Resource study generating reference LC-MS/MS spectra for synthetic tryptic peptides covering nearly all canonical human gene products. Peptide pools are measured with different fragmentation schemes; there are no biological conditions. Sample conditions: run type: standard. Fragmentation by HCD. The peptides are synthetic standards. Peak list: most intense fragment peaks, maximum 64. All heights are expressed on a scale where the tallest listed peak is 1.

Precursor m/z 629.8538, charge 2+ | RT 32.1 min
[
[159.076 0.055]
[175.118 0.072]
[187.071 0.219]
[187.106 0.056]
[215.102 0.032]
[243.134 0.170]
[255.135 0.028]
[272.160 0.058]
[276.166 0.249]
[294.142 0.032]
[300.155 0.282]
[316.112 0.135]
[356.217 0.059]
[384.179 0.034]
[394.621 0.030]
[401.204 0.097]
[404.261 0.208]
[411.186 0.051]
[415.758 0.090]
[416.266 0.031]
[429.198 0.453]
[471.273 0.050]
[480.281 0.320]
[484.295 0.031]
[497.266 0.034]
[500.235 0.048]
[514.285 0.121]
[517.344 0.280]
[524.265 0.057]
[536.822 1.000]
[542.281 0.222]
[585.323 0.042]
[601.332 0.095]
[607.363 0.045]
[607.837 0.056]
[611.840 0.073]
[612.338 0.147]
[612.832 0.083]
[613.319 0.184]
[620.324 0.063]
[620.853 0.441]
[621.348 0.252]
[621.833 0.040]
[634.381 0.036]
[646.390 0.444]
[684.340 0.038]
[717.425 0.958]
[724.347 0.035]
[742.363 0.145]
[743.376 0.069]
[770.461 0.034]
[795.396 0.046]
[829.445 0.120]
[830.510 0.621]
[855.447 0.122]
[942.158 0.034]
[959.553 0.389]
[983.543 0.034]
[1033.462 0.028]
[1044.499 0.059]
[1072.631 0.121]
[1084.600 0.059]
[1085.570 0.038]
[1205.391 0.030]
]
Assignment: GELELAELKTR
Confidence in the match: high
Chemical formula: C54H95N15O19 | Precursor error: +0.1 ppm | Precursor neutral mass: 1257.693 Da
Peak assignments: 536.822: y9(2+); 717.425: y6; 830.510: y7; 429.198: b4; 646.390: y5; 620.853: p-18(2+); 959.553: y8; 480.281: y8(2+); 300.155: b3; 517.344: y4; 276.166: y2; 542.281: b5; 187.071: b2; 404.261: y3; 613.319: b6; 243.134: int(EL); 742.363: b7; 855.447: b8; 514.285: a5; 1072.631: y9; 401.204: a4; 415.758: y7(2+); 175.118: y1; 356.217: int(LEL); 272.160: a3; 159.076: a2; 411.186: b4-18; 471.273: y8-18(2+); 585.323: a6; 724.347: b7-18; 983.543: b9